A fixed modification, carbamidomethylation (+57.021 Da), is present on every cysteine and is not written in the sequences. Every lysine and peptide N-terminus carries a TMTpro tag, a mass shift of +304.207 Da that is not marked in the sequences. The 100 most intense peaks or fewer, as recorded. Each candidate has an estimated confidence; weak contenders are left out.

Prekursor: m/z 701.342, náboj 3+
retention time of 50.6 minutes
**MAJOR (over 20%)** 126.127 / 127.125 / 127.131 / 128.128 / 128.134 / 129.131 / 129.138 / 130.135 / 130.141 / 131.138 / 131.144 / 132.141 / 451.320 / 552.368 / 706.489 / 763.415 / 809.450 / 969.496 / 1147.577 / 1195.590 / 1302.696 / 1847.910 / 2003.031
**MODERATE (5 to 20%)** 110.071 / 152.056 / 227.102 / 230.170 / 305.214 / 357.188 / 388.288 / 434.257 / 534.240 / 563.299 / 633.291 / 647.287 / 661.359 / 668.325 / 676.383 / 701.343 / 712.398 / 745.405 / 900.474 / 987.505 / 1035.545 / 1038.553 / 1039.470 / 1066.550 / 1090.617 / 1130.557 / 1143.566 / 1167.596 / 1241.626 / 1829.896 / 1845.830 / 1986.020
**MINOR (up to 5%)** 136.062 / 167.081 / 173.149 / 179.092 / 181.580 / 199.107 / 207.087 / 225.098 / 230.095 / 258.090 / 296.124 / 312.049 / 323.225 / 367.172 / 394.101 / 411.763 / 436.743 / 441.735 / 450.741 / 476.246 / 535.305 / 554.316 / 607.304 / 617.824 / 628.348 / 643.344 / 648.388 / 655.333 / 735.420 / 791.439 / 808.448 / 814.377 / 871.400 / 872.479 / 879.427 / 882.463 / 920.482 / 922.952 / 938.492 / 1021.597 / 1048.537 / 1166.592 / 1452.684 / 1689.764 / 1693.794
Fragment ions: 451.320 y1 +K, 552.368 y2 +T, 712.398 y3 +C, 809.450 y4 +P, 938.492 y5 +E, 1035.545 y6 +P, 434.257 b1 +E, 563.299 b2 +E, 676.383 b3 +L, 763.415 b4 +S, 900.474 b5 +H, 450.741 b5^2, 534.240 b6^2 +S(ph), 647.287 b8^2 +PE, 791.439 y4-18, 920.482 y5-18, 1241.626 y8-98, 745.405 b4-18, 882.463 b5-18, 441.735 b5-18^2, 969.496 b6-98, 1066.550 b7-98, 1195.590 b8-98, 1452.684 b10-98, 535.305 a2, 648.388 a3, 735.420 a4, 872.479 a5, 701.343 precursor^3, 199.107 int PE-28, 207.087 int SH-18, 225.098 int SH, 227.102 int PE, 230.095 int PC-28, 258.090 int PC, 394.101 int S(ph)PE, 110.071 imm(H), 305.214 whole tag, 126.127 tag reporter, 127.125 tag reporter, 127.131 tag reporter, 128.128 tag reporter, 128.134 tag reporter, 129.131 tag reporter, 129.138 tag reporter, 130.135 tag reporter, 130.141 tag reporter, 131.138 tag reporter, 131.144 tag reporter, 132.141 tag reporter
Candidates, best first:
* EELSHS(ph)PEPCTK: confident, 99%
Modifications: phosphorylation on S6 | Formula: C74[13C]14H143N18[15N]4O32PS | Calculated mass: 2101.0048 Da | Share of listed intensity explained: 66% | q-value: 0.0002 | From protein: Lysine-specific demethylase 5C (Kdm5c, P41230) | Position in protein: 296-307 | Observed mass: 2101.004 Da

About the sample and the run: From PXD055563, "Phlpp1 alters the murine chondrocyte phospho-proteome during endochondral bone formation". In terms of species, the sample is from Mus musculus. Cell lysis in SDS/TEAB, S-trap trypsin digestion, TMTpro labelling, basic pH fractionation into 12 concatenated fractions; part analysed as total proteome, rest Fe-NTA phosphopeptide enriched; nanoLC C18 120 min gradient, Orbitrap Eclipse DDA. Conditions of this sample: material: chondrocytes; extract: phosphopeptide enriched (Fe-NTA); fraction: 10. The digest was prepared with trypsin.